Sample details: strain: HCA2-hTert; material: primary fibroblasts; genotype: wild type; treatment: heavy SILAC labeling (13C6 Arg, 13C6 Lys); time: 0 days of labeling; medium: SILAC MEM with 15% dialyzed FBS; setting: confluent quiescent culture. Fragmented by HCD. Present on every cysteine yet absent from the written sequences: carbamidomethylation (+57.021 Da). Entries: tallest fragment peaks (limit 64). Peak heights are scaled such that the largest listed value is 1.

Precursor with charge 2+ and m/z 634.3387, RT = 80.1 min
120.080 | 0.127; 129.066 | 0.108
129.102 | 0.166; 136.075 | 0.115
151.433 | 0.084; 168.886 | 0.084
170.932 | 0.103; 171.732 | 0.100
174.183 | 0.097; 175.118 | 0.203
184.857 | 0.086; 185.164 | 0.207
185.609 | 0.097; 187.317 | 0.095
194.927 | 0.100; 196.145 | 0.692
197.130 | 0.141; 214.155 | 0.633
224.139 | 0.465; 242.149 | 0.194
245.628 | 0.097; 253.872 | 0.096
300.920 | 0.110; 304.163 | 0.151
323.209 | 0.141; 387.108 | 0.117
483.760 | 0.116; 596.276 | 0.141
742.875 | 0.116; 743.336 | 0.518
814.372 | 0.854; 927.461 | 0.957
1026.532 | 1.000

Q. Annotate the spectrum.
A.
175.118,y1
304.163,y2
596.276,y4
743.336,y5
814.372,y6
927.461,y7
1026.532,y8
242.149,b2
224.139,b2-H2O
323.209,b3-H2O
214.155,a2
120.080,imm. F
136.075,imm. Y

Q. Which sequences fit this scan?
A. QIVIAFYEER
P(correct): 99%

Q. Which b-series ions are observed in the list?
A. b2.

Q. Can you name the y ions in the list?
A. y1, y2, y4, y5, y6, y7 and y8.

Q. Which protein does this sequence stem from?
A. Chromobox protein homolog 3 (CBX3, Q13185), residues 162 to 171 (not unique: other genes encoding it, 1).